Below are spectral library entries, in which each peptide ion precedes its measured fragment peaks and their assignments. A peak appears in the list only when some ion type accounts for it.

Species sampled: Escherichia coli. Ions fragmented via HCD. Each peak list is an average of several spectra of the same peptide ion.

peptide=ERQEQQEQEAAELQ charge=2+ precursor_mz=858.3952
• 130.050 [40] (y1-NH3)
• 143.081 [7] (internal AA)
• 147.076 [100] (y1)
• 243.133 [13] (y2-NH3)
• 257.124 [5] (internal QQ)
• 260.160 [73] (y2)
• 286.151 [5] (b2)
• 314.171 [6] (internal AEL)
• 329.146 [6] (internal QEA)
• 371.191 [8] (y3-H2O)
• 385.208 [5] (internal AAEL)
• 389.203 [5] (y3)
• 401.168 [5] (internal EAAE)
• 414.210 [5] (b3)
• 460.241 [5] (y4)
• 519.736 [4] (b8-H2O^2)
• 528.738 [11] (b8^2)
• 543.252 [13] (b4)
• 584.255 [15] (b9-H2O^2)
• 584.749 [11] (b9-NH3^2)
• 593.259 [47] (b9^2)
• 619.773 [13] (b10-H2O^2)
• 620.266 [13] (b10-NH3^2)
• 628.778 [40] (b10^2)
• 655.292 [9] (b11-H2O^2)
• 655.784 [10] (b11-NH3^2)
• 664.296 [21] (b11^2)
• 671.311 [19] (b5)
• 719.811 [6] (b12-H2O^2)
• 728.817 [8] (b12^2)
• 771.373 [5] (a6)
• 781.360 [5] (b6-H2O)
• 799.367 [22] (b6)
• 900.412 [5] (a7)
• 910.399 [5] (b7-H2O)
• 928.410 [27] (b7)
• 1056.468 [24] (b8)
• 1157.513 [8] (a9)
• 1167.502 [5] (b9-H2O)
• 1185.512 [36] (b9)
• 1228.556 [7] (a10)
• 1256.548 [31] (b10)
• 1299.594 [15] (a11)
• 1327.586 [40] (b11)
• 1428.632 [15] (a12)
• 1438.623 [7] (b12-H2O)
• 1456.629 [88] (b12)
• 1541.719 [8] (a13)
• 1569.710 [23] (b13)
Posterior probability: 0.99

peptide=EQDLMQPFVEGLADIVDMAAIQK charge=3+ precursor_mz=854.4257
• 240.098 [27] (b2-H2O)
• 244.093 [6] (internal QD)
• 257.161 [26] (y2-H2O)
• 258.109 [15] (b2)
• 258.145 [42] (y2-NH3)
• 260.107 [14] (internal MQ)
• 274.122 [7] (internal MAA)
• 275.171 [38] (y2)
• 286.140 [17] (internal VEG)
• 318.112 [17] (internal DMA)
• 344.197 [25] (internal PFV)
• 355.125 [71] (b3-H2O)
• 360.159 [8] (internal DLM)
• 373.136 [19] (b3)
• 388.256 [38] (y3)
• 389.149 [35] (internal DMAA)
• 458.224 [9] (a4)
• 459.293 [60] (y4)
• 468.209 [85] (b4-H2O)
• 473.240 [32] (internal PFVE)
• 486.220 [38] (b4)
• 530.332 [30] (y5)
• 599.247 [32] (b5-H2O)
• 617.260 [35] (b5)
• 643.347 [17] (internal PFVEGL)
• 661.372 [36] (y6)
• 717.328 [13] (a6)
• 727.308 [14] (b6-H2O)
• 728.298 [16] (b6-NH3)
• 745.319 [59] (b6)
• 776.398 [73] (y7)
• 875.466 [100] (y8)
• 988.551 [28] (y9)
• 989.434 [11] (b8)
• 1103.578 [60] (y10)
• 1174.614 [48] (y11)
• 1274.575 [19] (b11)
• 1344.723 [19] (y13)
• 1473.764 [11] (y14)
Posterior probability: 0.99

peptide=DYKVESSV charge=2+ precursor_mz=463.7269
• 72.081 [100] (imm(V))
• 84.045 [5] (imm(E-H2O))
• 84.081 [35] (imm(K-NH3))
• 88.040 [7] (a1)
• 102.055 [8] (imm(E))
• 118.087 [64] (y1)
• 136.076 [13] (imm(Y))
• 147.076 [3] (internal SS-CO)
• 175.071 [8] (internal SS)
• 187.108 [6] (y2-H2O)
• 201.123 [4] (internal VE-CO)
• 205.118 [24] (y2)
• 229.118 [5] (internal VE)
• 251.102 [45] (a2)
• 279.097 [4] (b2)
• 357.213 [4] (internal KVE)
• 389.182 [3] (b3-H2O)
• 407.192 [4] (b3)
• 444.247 [3] (internal KVES)
• 488.250 [6] (b4-H2O)
• 506.261 [8] (b4)
• 635.303 [7] (b5)
• 648.356 [12] (y6)
• 704.324 [5] (b6-H2O)
• 722.335 [4] (b6)
• 809.365 [3] (b7)
Posterior probability: 0.99

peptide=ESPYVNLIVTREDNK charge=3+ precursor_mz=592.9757
• 129.102 [32] (y1-H2O)
• 130.086 [14] (y1-NH3)
• 136.076 [32] (imm(Y))
• 147.113 [21] (y1)
• 189.087 [26] (a2)
• 199.071 [23] (b2-H2O)
• 200.139 [27] (internal NL-CO)
• 201.123 [7] (internal VT)
• 214.119 [25] (internal VN)
• 217.082 [12] (b2)
• 228.134 [21] (internal NL)
• 233.128 [100] (internal PY-CO)
• 235.144 [16] (internal YV-CO)
• 244.129 [14] (y2-NH3)
• 261.123 [63] (internal PY)
• 261.156 [63] (y2)
• 263.139 [11] (internal YV)
• 296.124 [29] (b3-H2O)
• 327.203 [17] (internal VNL)
• 341.218 [12] (internal NLI)
• 360.192 [29] (internal PYV)
• 377.182 [14] (internal YVN)
• 459.187 [11] (b4-H2O)
• 474.234 [14] (internal PYVN)
• 487.767 [10] (y8^2)
• 520.951 [25] (y13^3)
• 544.309 [11] (y9^2)
• 587.320 [19] (internal PYVNL)
• 601.330 [29] (y10^2)
• 650.862 [46] (y11^2)
• 661.327 [6] (y5)
• 732.396 [26] (y12^2)
• 745.350 [8] (y6-NH3)
• 762.374 [22] (y6)
• 780.922 [13] (y13^2)
• 843.432 [7] (y7-H2O)
• 844.420 [14] (y7-NH3)
• 861.442 [55] (y7)
• 957.509 [9] (y8-NH3)
• 974.527 [40] (y8)
• 1087.607 [13] (y9)
• 1201.655 [16] (y10)
Posterior probability: 0.99